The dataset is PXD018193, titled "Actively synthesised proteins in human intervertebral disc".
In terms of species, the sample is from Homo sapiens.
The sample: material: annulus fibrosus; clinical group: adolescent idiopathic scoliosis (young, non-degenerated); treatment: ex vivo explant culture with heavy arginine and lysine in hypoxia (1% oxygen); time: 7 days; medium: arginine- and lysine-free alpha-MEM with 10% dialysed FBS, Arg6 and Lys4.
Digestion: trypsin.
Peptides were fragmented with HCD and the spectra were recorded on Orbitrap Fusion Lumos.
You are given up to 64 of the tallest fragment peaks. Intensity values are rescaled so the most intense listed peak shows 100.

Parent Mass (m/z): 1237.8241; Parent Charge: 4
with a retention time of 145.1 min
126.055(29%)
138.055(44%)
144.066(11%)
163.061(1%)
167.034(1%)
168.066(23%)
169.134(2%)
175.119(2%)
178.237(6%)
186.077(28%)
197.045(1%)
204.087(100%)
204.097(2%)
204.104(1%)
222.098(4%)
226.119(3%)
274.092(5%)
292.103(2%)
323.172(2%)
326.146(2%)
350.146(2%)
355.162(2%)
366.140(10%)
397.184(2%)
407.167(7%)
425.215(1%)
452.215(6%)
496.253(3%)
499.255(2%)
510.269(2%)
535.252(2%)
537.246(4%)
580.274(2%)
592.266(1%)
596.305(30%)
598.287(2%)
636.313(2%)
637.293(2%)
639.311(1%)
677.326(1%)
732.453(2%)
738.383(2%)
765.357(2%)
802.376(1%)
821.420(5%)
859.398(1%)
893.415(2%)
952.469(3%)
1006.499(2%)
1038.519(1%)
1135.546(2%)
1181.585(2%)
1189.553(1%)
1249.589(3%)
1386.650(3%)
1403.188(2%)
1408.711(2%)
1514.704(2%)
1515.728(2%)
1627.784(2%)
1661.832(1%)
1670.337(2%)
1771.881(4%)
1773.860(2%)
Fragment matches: y_1+ 175.119 | y_5+ 537.246 | y_6+ 636.313 | y_7+ 765.357 | y_8+ 893.415 | y_9+ 1006.499 | y_10+ 1135.546 | y_11+ 1249.589 | y_12+ 1386.650 | y_13+ 1514.704 | y_14+ 1627.784 | y_16++ 952.469 | y_18++ 1038.519 | b_4+ 425.215 | b_5+ 496.253 | b_7+ 738.383 | a_2+ 169.134 | HexNAc fragment oxonium 138.055 | HexNAc fragment oxonium 144.066 | HexNAc-2H2O oxonium 168.066 | HexNAc-H2O oxonium 186.077 | HexNAc oxonium 204.087 | HexHexNAc oxonium 366.140 | Y1+++ 1181.585 | Y0++ 1670.337 | Y1++ 1771.881 | internal PNN 326.146 | internal PNNA 397.184 | internal PNNAL 510.269 | internal PNNALE 639.311
Sequence: VPNNALEGLENLTALYLQHNEIQEVGSSMR carrying about 1607 Da of N-glycan of unsettled composition, taking the precursor as the M+2 isotope peak
How sure: 0.90
Precursor neutral mass: 4947.267 Da